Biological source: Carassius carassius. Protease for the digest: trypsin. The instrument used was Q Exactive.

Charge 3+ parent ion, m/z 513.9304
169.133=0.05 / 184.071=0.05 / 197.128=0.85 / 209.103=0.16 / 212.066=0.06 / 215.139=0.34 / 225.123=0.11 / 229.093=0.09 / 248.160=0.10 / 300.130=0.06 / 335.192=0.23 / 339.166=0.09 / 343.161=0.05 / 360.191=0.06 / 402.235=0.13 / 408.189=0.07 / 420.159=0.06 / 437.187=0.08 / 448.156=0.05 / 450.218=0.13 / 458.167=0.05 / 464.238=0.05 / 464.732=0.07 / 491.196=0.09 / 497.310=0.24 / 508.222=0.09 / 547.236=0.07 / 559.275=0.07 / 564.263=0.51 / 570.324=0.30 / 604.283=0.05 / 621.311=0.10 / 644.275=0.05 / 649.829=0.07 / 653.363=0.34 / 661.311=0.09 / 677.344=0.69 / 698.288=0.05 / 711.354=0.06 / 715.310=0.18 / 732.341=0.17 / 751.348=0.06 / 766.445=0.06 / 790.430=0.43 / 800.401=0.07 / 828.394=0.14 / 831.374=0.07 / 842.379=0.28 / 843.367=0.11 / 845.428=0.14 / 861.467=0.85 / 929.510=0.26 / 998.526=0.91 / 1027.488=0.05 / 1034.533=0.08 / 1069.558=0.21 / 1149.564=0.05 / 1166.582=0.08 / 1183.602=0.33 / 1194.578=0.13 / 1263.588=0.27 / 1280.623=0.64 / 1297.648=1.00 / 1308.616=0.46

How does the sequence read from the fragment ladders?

Neutral mass 1538.769 Da (precursor m/z 513.9304, 3+).

From the C-terminus, the y series, with water plus one proton (19.018) as its origin:
y2 248.160: +229.142 = possibly K + T
y3 335.192: +87.032 = S
y4 450.218: +115.026 = D
y5 564.263: +114.045 = N
y6 677.344: +113.081 = L/I
y7 790.430: +113.086 = L/I
y8 861.467: +71.037 = A
y9 998.526: +137.059 = H
y10 1069.558: +71.032 = A
y11 1183.602: +114.044 = N
y12 1297.648: +114.046 = N
From the final y ion to the whole peptide (MH+): 242.13 = possibly E + L/I, or K + N

Sequence with mass gaps: <242.13>NNAHALLNDS<229.142>. Any L could be I.

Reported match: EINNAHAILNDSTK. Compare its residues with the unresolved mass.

EI weighs 242.127, for the gap of 242.13.
TK weighs 229.143, for the gap of 229.142.
The whole peptide comes to 1538.769 Da, against 1538.769 measured.

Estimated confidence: 0.99
Annotation: 1297.648 [y12] | 998.526 [y9] | 861.467 [y8] | 677.344 [y6] | 1280.623 [y12-NH3] | 564.263 [y5] | 790.430 [y7] | 215.139 [a2] | 1183.602 [y11] | 335.192 [y3] | 1069.558 [y10] | 732.341 [b7-H2O] | 209.103 [internal AH] | 845.428 [b8-H2O] | 450.218 [y4] | 225.123 [b2-H2O] | 248.160 [y2] | 229.093 [internal NN] | 339.166 [b3-H2O] | 1166.582 [y11-NH3] | 437.187 [internal NNAH] | 547.236 [y5-NH3] | 300.130 [internal NNA] | 343.161 [internal LND]